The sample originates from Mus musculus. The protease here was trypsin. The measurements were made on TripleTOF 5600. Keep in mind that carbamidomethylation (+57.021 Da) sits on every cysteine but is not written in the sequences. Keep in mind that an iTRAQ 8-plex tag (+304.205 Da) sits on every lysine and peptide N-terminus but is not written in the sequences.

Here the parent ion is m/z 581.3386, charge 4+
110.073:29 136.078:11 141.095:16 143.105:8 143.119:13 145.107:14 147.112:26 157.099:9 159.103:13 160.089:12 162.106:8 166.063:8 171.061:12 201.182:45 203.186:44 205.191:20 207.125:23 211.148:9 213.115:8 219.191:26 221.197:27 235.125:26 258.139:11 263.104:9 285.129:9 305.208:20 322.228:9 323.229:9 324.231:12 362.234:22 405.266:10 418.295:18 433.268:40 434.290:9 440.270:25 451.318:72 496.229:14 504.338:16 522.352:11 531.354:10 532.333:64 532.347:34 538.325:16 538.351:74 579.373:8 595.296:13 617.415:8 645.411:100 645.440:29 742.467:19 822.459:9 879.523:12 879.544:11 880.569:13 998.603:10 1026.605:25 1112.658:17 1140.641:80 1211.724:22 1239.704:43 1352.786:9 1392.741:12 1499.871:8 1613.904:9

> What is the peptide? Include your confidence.
GAVLPHFNVLFDGLSK
Assignment confidence: high

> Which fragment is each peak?
- b(4), 645.411
- b(8), 1140.641
- y(2), 538.351
- y(1), 451.318
- b(3), 532.333
- b(9), 1239.704
- b(2), 433.268
- imm H, 110.073
- b(6)++, 440.270
- b(7), 1026.605
- b(1), 362.234
- b(5), 742.467
- a(3), 504.338
- internal PHFN, 496.229
- internal PHFNV, 595.296
- b(6), 879.544
- a(7), 998.603
- b(10), 1352.786
- internal FD, 263.104
- y(1)-NH3, 434.290
- b(11), 1499.871

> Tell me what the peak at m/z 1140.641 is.
The annotation at m/z 1140.641 is b(8), which stands for the first 8 residues (GAVLPHFN), charge 1+.

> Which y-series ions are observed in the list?
y1 and y2.

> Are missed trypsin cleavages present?
None present.